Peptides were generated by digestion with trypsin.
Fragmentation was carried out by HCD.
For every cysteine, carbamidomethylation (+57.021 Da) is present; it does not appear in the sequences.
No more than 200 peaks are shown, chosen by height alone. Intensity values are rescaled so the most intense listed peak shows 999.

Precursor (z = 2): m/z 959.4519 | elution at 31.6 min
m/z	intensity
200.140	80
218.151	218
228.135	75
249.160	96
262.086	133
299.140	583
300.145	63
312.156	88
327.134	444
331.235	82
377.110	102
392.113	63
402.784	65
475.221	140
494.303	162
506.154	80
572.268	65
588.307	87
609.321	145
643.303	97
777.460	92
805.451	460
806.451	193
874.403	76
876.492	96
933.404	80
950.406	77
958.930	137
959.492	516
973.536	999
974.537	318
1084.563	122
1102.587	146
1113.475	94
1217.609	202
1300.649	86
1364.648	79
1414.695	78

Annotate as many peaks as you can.
y2-18 200.14 | y2 218.15 | LN internal 228.14 | NM(+15.99) internal 262.09 | a2 299.14 | a2 13C 300.15 | PVD internal 312.16 | b2 327.13 | y3 331.24 | M(+15.99)DE internal 392.11 | PVDY internal 475.22 | y4 494.30 | PVDYI internal 588.31 | y5 609.32 | y7 805.45 | y7 13C 806.45 | y8 876.49 | y9 973.54 | y9 13C 974.54 | y10-18 1084.56 | y10 1102.59 | b9 1113.48 | y11 1217.61 | y12-64 1300.65 | y12 1364.65 | y13-64 1414.70

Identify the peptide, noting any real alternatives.
YYLNM(+15.99)DEPAPVDYIAK
Probability correct: 99%
Runners-up: n/a

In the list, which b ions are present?
b2 and b9.

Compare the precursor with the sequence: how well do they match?
The computed m/z is 959.4506; the error is therefore +1.4 ppm.

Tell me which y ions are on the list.
y2, y3, y4, y5, y7, y8, y9, y10, y11 and y12.

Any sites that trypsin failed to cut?
Missed sites: 0.